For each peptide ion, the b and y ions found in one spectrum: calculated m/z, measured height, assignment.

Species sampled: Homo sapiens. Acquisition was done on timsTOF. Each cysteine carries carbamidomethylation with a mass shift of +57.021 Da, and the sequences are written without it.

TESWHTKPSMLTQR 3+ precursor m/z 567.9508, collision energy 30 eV
m/z: 1061.577 | I: 30 = y9
m/z: 832.435 | I: 65 = y7
m/z: 742.315 | I: 20 = b6
m/z: 736.377 | I: 79 = y12(2+)
m/z: 735.382 | I: 47 = y6
m/z: 692.861 | I: 67 = y11(2+)
m/z: 648.350 | I: 21 = y5
m/z: 599.822 | I: 64 = y10(2+)
m/z: 531.292 | I: 54 = y9(2+)
m/z: 517.309 | I: 100 = y4
m/z: 416.721 | I: 59 = y7(2+)
m/z: 318.130 | I: 64 = b3

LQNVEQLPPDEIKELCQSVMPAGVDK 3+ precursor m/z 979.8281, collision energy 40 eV
m/z: 1376.706 | I: 6 = b12
m/z: 1348.667 | I: 78 = y24(2+)
m/z: 1304.634 | I: 38 = y12
m/z: 1291.646 | I: 41 = y23(2+)
m/z: 1242.111 | I: 51 = y22(2+)
m/z: 1177.590 | I: 29 = y21(2+)
m/z: 1057.019 | I: 67 = y19(2+)
m/z: 959.966 | I: 11 = y17(2+)
m/z: 922.499 | I: 28 = b8
m/z: 903.460 | I: 30 = y9
m/z: 825.446 | I: 13 = b7
m/z: 816.428 | I: 25 = y8
m/z: 717.360 | I: 31 = y7
m/z: 712.362 | I: 49 = b6
m/z: 586.320 | I: 45 = y6
m/z: 584.304 | I: 25 = b5
m/z: 455.261 | I: 100 = b4
m/z: 418.230 | I: 30 = y4
m/z: 356.193 | I: 39 = b3
m/z: 242.150 | I: 23 = b2

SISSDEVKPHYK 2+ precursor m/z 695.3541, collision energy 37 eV
m/z: 1243.595 | I: 90 = b11
m/z: 1189.585 | I: 24 = y10
m/z: 1102.553 | I: 8 = y9
m/z: 1080.532 | I: 57 = b10
m/z: 1015.521 | I: 50 = y8
m/z: 943.473 | I: 37 = b9
m/z: 771.451 | I: 9 = y6
m/z: 672.383 | I: 83 = y5
m/z: 619.257 | I: 52 = b6
m/z: 544.288 | I: 71 = y4
m/z: 490.214 | I: 49 = b5
m/z: 447.235 | I: 27 = y3
m/z: 310.176 | I: 100 = y2

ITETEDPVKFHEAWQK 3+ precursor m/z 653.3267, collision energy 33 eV
m/z: 1269.674 | I: 28 = y10
m/z: 1073.553 | I: 6 = y8
m/z: 945.458 | I: 53 = y7
m/z: 922.944 | I: 93 = y15(2+)
m/z: 872.420 | I: 74 = y14(2+)
m/z: 807.899 | I: 76 = y13(2+)
m/z: 798.389 | I: 28 = y6
m/z: 757.375 | I: 89 = y12(2+)
m/z: 692.854 | I: 70 = y11(2+)
m/z: 661.330 | I: 66 = y5
m/z: 635.341 | I: 59 = y10(2+)
m/z: 586.814 | I: 39 = y9(2+)
m/z: 574.272 | I: 53 = b5
m/z: 537.280 | I: 100 = y8(2+)
m/z: 532.288 | I: 34 = y4
m/z: 461.251 | I: 61 = y3

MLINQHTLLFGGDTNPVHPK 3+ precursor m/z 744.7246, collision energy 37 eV
m/z: 1655.821 | I: 10 = b15
m/z: 1268.682 | I: 32 = b11
m/z: 1211.661 | I: 7 = b10
m/z: 1168.575 | I: 55 = y11
m/z: 1064.592 | I: 26 = b9
m/z: 1051.063 | I: 41 = y19(2+)
m/z: 1043.531 | I: 68 = b19(2+)
m/z: 1021.506 | I: 9 = y10
m/z: 995.004 | I: 50 = b18(2+)
m/z: 994.521 | I: 47 = y18(2+)
m/z: 964.485 | I: 33 = y9
m/z: 951.508 | I: 52 = b8
m/z: 937.979 | I: 60 = y17(2+)
m/z: 907.463 | I: 70 = y8
m/z: 838.424 | I: 34 = b7
m/z: 816.928 | I: 77 = y15(2+)
m/z: 792.436 | I: 17 = y7
m/z: 748.399 | I: 59 = y14(2+)
m/z: 720.869 | I: 79 = b13(2+)
m/z: 691.389 | I: 59 = y6
m/z: 663.355 | I: 21 = b12(2+)
m/z: 600.317 | I: 84 = b5
m/z: 584.791 | I: 38 = y11(2+)
m/z: 577.346 | I: 74 = y5
m/z: 532.800 | I: 56 = b9(2+)
m/z: 511.257 | I: 55 = y10(2+)
m/z: 482.746 | I: 100 = y9(2+)
m/z: 480.293 | I: 36 = y4
m/z: 419.716 | I: 87 = b7(2+)
m/z: 244.166 | I: 41 = y2

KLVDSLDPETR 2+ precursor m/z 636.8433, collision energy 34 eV
m/z: 1144.584 | I: 7 = y10
m/z: 1031.500 | I: 35 = y9
m/z: 997.520 | I: 31 = b9
m/z: 932.432 | I: 36 = y8
m/z: 817.405 | I: 29 = y7
m/z: 771.425 | I: 44 = b7
m/z: 730.373 | I: 30 = y6
m/z: 656.398 | I: 63 = b6
m/z: 543.314 | I: 38 = b5
m/z: 502.262 | I: 100 = y4
m/z: 456.282 | I: 70 = b4
m/z: 341.255 | I: 82 = b3
m/z: 276.167 | I: 58 = y2

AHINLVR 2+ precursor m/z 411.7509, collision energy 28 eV
m/z: 751.457 | I: 15 = y6
m/z: 614.398 | I: 100 = y5
m/z: 549.314 | I: 7 = b5
m/z: 501.314 | I: 42 = y4
m/z: 387.271 | I: 13 = y3
m/z: 274.187 | I: 14 = y2
m/z: 209.103 | I: 17 = b2

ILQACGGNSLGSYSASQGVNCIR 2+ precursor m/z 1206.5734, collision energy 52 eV
m/z: 1254.590 | I: 50 = y11
m/z: 1091.526 | I: 32 = y10
m/z: 933.457 | I: 72 = y8
m/z: 901.420 | I: 10 = b9
m/z: 814.388 | I: 58 = b8
m/z: 718.366 | I: 42 = y6
m/z: 643.323 | I: 18 = b6
m/z: 562.277 | I: 100 = y4
m/z: 448.234 | I: 63 = y3
m/z: 426.271 | I: 44 = b4

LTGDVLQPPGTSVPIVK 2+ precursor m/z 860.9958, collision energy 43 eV
m/z: 1334.804 | I: 52 = y13
m/z: 1265.674 | I: 14 = b13
m/z: 1235.736 | I: 27 = y12
m/z: 1122.652 | I: 40 = y11
m/z: 994.593 | I: 100 = y10
m/z: 897.540 | I: 25 = y9
m/z: 824.451 | I: 17 = b8
m/z: 800.488 | I: 22 = y8
m/z: 743.466 | I: 28 = y7
m/z: 727.398 | I: 61 = b7
m/z: 642.419 | I: 53 = y6
m/z: 599.340 | I: 68 = b6
m/z: 555.386 | I: 22 = y5
m/z: 486.256 | I: 49 = b5
m/z: 456.318 | I: 48 = y4
m/z: 387.187 | I: 66 = b4

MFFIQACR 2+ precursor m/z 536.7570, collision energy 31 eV
m/z: 941.466 | I: 16 = y7
m/z: 794.398 | I: 100 = y6
m/z: 647.329 | I: 76 = y5
m/z: 539.269 | I: 34 = b4
m/z: 534.245 | I: 99 = y4
m/z: 426.185 | I: 37 = b3
m/z: 406.187 | I: 23 = y3
m/z: 279.116 | I: 49 = b2

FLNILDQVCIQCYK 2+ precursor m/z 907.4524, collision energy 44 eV
m/z: 1213.534 | I: 47 = y9
m/z: 1098.507 | I: 22 = y8
m/z: 970.448 | I: 78 = y7
m/z: 871.380 | I: 88 = y6
m/z: 844.456 | I: 71 = b7
m/z: 716.398 | I: 100 = b6
m/z: 711.349 | I: 44 = y5
m/z: 601.371 | I: 16 = b5
m/z: 598.265 | I: 85 = y4
m/z: 488.287 | I: 46 = b4
m/z: 470.207 | I: 50 = y3
m/z: 375.203 | I: 93 = b3

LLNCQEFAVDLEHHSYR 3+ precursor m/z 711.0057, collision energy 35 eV
m/z: 1502.702 | I: 33 = y12
m/z: 1226.591 | I: 56 = y10
m/z: 1155.554 | I: 58 = y9
m/z: 1056.486 | I: 24 = y8
m/z: 1009.463 | I: 97 = y16(2+)
m/z: 952.921 | I: 100 = y15(2+)
m/z: 941.459 | I: 86 = y7
m/z: 897.417 | I: 54 = b15(2+)
m/z: 895.899 | I: 34 = y14(2+)
m/z: 828.375 | I: 48 = y6
m/z: 751.855 | I: 89 = y12(2+)
m/z: 699.332 | I: 64 = y5
m/z: 687.333 | I: 77 = y11(2+)
m/z: 613.799 | I: 63 = y10(2+)
m/z: 578.281 | I: 63 = y9(2+)
m/z: 562.273 | I: 73 = y4
m/z: 425.214 | I: 76 = y3
m/z: 341.218 | I: 60 = b3

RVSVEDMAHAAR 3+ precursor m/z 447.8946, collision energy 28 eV
m/z: 888.424 | I: 62 = b8
m/z: 817.387 | I: 28 = b7
m/z: 686.347 | I: 100 = b6
m/z: 656.330 | I: 21 = y6
m/z: 571.320 | I: 42 = b5
m/z: 525.289 | I: 36 = y5
m/z: 454.252 | I: 51 = y4
m/z: 450.703 | I: 25 = y8(2+)
m/z: 442.277 | I: 51 = b4
m/z: 343.209 | I: 17 = b3
m/z: 317.193 | I: 65 = y3